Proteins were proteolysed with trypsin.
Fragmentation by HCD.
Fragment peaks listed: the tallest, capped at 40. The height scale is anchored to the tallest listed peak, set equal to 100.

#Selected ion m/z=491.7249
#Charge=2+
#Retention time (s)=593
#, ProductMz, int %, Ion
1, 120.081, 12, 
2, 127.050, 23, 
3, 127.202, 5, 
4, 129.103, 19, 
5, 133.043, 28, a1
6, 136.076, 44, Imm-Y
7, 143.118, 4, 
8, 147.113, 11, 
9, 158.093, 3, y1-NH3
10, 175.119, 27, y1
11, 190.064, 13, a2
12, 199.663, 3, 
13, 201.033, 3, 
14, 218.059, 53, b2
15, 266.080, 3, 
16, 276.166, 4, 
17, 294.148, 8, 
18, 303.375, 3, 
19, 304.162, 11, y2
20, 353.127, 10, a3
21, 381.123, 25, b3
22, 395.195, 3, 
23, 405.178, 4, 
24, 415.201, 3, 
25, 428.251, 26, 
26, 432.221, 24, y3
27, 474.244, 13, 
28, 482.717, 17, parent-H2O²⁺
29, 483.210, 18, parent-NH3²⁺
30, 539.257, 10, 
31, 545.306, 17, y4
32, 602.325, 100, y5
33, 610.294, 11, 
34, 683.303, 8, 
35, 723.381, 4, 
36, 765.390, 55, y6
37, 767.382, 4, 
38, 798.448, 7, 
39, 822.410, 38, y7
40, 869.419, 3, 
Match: C[+57.0215]GYGIQER [high]
Mods: carbamidomethylation on C1 | Chemical formula: C40H63N13O14S | Precursor mass error: +1.5 ppm | Backbone bonds with an ion: 7 of 7 | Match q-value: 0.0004 | Observed mass: 981.435 Da | Order taken from the database: none